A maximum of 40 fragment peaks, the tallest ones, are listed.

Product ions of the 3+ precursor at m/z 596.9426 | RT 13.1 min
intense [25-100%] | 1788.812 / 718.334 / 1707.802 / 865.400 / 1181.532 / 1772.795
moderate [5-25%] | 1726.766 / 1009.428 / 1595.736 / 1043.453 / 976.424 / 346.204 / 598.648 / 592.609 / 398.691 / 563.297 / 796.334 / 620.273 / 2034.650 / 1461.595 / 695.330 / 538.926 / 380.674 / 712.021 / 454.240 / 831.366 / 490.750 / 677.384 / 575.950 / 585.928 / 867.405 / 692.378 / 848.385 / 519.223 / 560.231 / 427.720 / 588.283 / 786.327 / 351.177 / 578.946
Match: KYKDM(ox)NQFGEGEQAK
Estimated confidence: fairly high
Modifications: oxidation on M5
Observed mass: 1787.806 Da
Residues whose order the peaks leave open: K1-N6, G9-E12, Q13-K15
Annotated peaks:
346.204 y3
398.691 b6^2
620.273 b10-18^2
718.334 y7
848.385 y8-17
865.400 y8
976.424 y9-17
1788.812 precursor

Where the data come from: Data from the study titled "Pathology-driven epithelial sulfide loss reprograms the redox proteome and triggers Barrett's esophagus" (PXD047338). This one is from Homo sapiens. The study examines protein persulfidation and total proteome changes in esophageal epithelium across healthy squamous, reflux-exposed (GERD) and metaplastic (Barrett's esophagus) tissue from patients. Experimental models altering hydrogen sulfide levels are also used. Biopsies lysed in HEN buffer with NBF-Cl; persulfidated proteins enriched (dimedone-based switch) or total proteome after methanol/chloroform precipitation; trypsin digestion, HLB desalting; nanoLC C18 gradient, timsTOF Pro 2 PASEF DDA; PEAKS Online. Sample details: material: esophageal biopsy. Digestion protease: trypsin. MS/MS acquired on timsTOF Pro 2.